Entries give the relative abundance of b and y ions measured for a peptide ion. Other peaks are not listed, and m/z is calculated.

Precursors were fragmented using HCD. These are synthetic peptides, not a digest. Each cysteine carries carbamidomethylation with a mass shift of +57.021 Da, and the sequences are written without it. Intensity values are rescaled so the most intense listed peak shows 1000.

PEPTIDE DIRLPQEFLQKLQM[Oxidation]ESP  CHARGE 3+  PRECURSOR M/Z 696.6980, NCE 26
116.07 = 1000 "y1"
203.10 = 310 "y2"
229.12 = 30 "b2"
332.15 = 20 "y3"
362.21 = 60 "b6++"
385.22 = 70 "b3"
426.73 = 170 "b7++"
479.18 = 30 "y4"
498.30 = 160 "b4"
500.27 = 310 "b8++"
556.81 = 170 "b9++"
607.24 = 20 "y5"
620.84 = 40 "b10++"
684.89 = 30 "b11++"
720.32 = 10 "y6"
723.41 = 100 "b6"
741.43 = 180 "b12++"
805.46 = 270 "b13++"
848.42 = 50 "y7"
852.46 = 290 "b7"
878.97 = 140 "b14++"
930.49 = 40 "y15++"
943.50 = 340 "b15++"
976.48 = 60 "y8"
987.01 = 570 "b16++"
999.53 = 240 "b8"
1089.56 = 30 "y9"
1112.61 = 150 "b9"
1240.67 = 120 "b10"
1368.76 = 20 "b11"

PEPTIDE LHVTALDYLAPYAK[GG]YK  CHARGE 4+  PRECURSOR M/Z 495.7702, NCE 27
147.11 = 30 "y1"
251.15 = 90 "b2"
310.18 = 90 "y2"
312.18 = 20 "y4++"
318.20 = 30 "b6++"
350.22 = 90 "b3"
375.71 = 40 "b7++"
393.71 = 20 "y5++"
410.89 = 20 "y9+++"
442.24 = 1000 "y6++"
451.27 = 60 "b4"
457.24 = 30 "b8++"
477.76 = 310 "y7++"
513.78 = 30 "b9++"
522.30 = 460 "b5"
534.30 = 30 "y8++"
549.30 = 30 "b10++"
552.31 = 140 "y3"
615.83 = 20 "y9++"
623.35 = 250 "y4"
635.39 = 140 "b6"
673.34 = 10 "y10++"
750.41 = 380 "b7"
786.41 = 170 "y5"
883.47 = 510 "y6"
913.48 = 180 "b8"
954.50 = 180 "y7"
1026.56 = 20 "b9"
1067.59 = 20 "y8"
1097.60 = 20 "b10"

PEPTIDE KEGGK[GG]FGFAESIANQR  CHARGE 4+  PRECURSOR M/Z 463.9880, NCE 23
175.12 = 20 "y1"
209.11 = 20 "y3++"
244.63 = 100 "y4++"
301.17 = 40 "y5++"
303.18 = 70 "y2"
307.67 = 20 "b5++"
344.69 = 20 "y6++"
381.20 = 30 "b6++"
409.71 = 20 "b7++"
417.22 = 440 "y3"
483.25 = 40 "b8++"
488.26 = 1000 "y4"
518.76 = 110 "b9++"
583.29 = 160 "b10++"
601.34 = 60 "y5"
614.33 = 30 "b5"
626.80 = 730 "b11++"
683.34 = 120 "b12++"
688.37 = 70 "y6"
718.86 = 20 "b13++"
761.39 = 20 "b6"
817.42 = 10 "y7"
818.42 = 10 "b7"
965.48 = 20 "b8"

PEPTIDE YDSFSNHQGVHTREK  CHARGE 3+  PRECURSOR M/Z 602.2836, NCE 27
279.10 = 236 "b2"
335.69 = 28 "y5++"
366.13 = 56 "b3"
413.73 = 14 "y7++"
477.76 = 14 "y8++"
533.30 = 28 "y4"
546.29 = 56 "y9++"
603.31 = 69 "y10++"
646.83 = 333 "y11++"
670.36 = 56 "y5"
720.36 = 222 "y12++"
763.88 = 1000 "y13++"
821.39 = 500 "y14++"
826.45 = 28 "y7"
954.51 = 28 "y8"

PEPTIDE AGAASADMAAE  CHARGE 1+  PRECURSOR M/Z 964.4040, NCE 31
200.10 = 520 "b3"
219.10 = 182 "y2"
271.14 = 662 "b4"
358.17 = 480 "b5"
429.21 = 195 "b6"
544.24 = 1000 "b7"
675.28 = 584 "b8"
746.31 = 571 "b9"